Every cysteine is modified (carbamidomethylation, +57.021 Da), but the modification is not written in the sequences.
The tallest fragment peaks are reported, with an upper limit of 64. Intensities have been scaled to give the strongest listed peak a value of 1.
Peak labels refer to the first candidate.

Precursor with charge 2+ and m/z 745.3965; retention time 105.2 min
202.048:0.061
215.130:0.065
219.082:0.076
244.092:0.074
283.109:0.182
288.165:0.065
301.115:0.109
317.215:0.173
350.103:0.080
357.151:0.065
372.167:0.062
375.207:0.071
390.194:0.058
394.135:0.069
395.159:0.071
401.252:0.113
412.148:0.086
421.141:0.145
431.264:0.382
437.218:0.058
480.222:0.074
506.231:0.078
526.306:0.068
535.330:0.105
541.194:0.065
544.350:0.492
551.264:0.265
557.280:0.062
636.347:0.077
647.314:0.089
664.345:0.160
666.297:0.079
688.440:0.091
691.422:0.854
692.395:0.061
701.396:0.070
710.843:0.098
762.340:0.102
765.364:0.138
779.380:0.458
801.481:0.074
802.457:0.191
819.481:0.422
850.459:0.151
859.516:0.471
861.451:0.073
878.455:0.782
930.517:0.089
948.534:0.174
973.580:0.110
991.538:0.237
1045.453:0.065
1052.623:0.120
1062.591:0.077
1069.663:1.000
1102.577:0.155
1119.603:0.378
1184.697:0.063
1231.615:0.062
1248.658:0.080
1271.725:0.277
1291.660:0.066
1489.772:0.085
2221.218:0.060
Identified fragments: 1069.66 [y10], 859.52 [y8], 1271.73 [y12], 421.14 [b4], 1052.62 [y10-NH3], 535.33 [y10++], 688.44 [y6], 1489.77 [prec], 636.35 [y12++], 219.08 [b2], 526.31 [y10-H2O++], 1184.70 [y11]
Potential peptides:
1) AM(+15.99)SDPLGNSSLLLR - probable, 90%
Calculated monoisotopic mass: 1488.7606 Da; Intensity explained: 24%; Bonds covered: 5 of 13; Organism: Xenopus laevis; Neutral mass: 1488.778 Da

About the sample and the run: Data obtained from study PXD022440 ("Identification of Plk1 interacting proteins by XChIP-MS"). The biological source of the sample is Xenopus laevis. The sample: material: chromatin immunoprecipitate from sperm nuclei replicated in egg extract; extract: formaldehyde cross-linked chromatin immunoprecipitation, in-gel tryptic digest. Protein digestion was performed with trypsin. The instrument used was TripleTOF 4600.